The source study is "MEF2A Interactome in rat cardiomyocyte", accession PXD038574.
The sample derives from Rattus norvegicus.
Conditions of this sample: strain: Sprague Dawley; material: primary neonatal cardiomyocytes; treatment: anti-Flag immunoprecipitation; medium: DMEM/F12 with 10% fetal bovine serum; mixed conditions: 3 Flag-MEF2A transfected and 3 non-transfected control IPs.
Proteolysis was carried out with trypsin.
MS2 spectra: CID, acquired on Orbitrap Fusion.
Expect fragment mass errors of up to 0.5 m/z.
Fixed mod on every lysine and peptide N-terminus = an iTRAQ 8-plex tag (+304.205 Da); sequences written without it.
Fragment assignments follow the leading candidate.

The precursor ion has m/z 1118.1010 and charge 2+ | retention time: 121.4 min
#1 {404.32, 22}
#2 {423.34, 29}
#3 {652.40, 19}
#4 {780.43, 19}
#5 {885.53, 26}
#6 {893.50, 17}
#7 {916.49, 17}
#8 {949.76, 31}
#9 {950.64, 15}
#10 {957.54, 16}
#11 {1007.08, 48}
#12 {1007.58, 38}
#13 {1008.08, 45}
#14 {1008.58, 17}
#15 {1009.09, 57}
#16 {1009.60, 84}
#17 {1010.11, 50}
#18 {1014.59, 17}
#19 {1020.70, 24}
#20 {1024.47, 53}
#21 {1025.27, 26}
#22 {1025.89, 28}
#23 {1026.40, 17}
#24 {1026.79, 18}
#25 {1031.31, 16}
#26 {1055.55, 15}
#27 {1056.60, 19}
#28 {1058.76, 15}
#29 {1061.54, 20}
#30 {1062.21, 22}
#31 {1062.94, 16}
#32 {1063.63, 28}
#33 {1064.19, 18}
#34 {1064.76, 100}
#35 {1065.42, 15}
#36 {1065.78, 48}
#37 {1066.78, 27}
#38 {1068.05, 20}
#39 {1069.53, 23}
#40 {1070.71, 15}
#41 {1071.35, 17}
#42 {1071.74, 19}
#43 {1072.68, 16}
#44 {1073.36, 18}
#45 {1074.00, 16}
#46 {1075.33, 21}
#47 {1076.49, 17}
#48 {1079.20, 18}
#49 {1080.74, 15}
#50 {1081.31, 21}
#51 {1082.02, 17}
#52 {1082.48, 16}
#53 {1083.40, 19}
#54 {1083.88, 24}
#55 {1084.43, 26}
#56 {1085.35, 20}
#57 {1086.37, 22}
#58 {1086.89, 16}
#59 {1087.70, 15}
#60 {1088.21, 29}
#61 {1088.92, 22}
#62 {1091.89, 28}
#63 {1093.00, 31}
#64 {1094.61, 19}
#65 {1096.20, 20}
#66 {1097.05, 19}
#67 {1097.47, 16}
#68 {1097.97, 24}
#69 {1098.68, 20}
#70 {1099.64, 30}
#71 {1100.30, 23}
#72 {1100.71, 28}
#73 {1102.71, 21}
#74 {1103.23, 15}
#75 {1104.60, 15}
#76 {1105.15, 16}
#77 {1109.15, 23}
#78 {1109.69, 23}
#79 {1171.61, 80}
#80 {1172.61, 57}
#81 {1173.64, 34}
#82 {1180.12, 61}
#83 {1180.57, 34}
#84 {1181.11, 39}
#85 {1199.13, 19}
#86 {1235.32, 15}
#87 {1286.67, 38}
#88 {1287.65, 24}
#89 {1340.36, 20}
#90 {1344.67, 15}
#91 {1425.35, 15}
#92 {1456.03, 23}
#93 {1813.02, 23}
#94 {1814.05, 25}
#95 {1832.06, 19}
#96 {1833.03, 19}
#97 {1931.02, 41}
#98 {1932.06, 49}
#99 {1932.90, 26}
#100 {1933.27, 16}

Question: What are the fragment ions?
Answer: y3 +FTR 423.34; y6 +GGD 652.40; y7 +Q 780.43; y8 +I 893.50; y9 +M 1024.47; y10 +F 1171.61; y11 +D 1286.67; y13 +IK 1832.06; b1 +V 404.32; b3 +IK 949.76; b4 +D 1064.76; b7 +FMI 1456.03; b11 1813.02; b13++ +FT 1031.31; precursor-H2O++ 1109.15; b3 13C 950.64; y9 13C 1025.27; y10 13C 1172.61; y11 13C 1287.65; y13 13C 1833.03

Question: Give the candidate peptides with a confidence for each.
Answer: VIKDFMIQGGDFTR (0.99)

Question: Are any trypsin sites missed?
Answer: 1, on the C-terminal side of K3.

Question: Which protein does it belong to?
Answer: Peptidyl-prolyl cis-trans isomerase B (Ppib, P24368), residues 96 to 109.

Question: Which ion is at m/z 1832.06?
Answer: The m/z 1832.06 peak is y13, meaning the last 13 residues (IKDFMIQGGDFTR), charge 1+.

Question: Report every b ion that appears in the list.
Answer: b1, b3, b4, b7, b11 and b13.